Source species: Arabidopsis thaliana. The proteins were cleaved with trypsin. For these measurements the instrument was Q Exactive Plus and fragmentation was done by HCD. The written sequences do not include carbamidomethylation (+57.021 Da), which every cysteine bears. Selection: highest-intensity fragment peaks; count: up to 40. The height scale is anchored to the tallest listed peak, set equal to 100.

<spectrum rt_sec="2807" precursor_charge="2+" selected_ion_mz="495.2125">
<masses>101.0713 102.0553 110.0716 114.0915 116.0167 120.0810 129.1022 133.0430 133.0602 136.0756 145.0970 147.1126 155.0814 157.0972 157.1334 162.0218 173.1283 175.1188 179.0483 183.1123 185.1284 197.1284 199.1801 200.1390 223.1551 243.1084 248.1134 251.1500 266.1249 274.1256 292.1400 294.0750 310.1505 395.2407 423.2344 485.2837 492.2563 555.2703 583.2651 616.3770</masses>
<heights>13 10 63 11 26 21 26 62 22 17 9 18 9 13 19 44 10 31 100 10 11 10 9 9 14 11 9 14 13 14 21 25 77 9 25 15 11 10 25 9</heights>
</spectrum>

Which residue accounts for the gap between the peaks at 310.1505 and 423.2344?
The observed gap, 113.0839, agrees with the residue mass of leucine or isoleucine (L/I), 113.0841.

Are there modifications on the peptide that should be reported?
No modifications to list.

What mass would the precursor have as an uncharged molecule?
The neutral mass is 988.410 Da, from (m/z − 1.00728) × 2.

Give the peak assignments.
179.0483 y1
294.0750 y2
310.1505 b3
423.2344 b4
583.2651 b5
292.1400 b5 2+
155.0814 b2-H2O
145.0970 a2
395.2407 a4
555.2703 a5
223.1551 int. HI-CO
251.1500 int. HI
110.0716 immonium H
133.0430 immonium C(cam)

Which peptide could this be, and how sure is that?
{"ATHICLDC": "high, 98%"}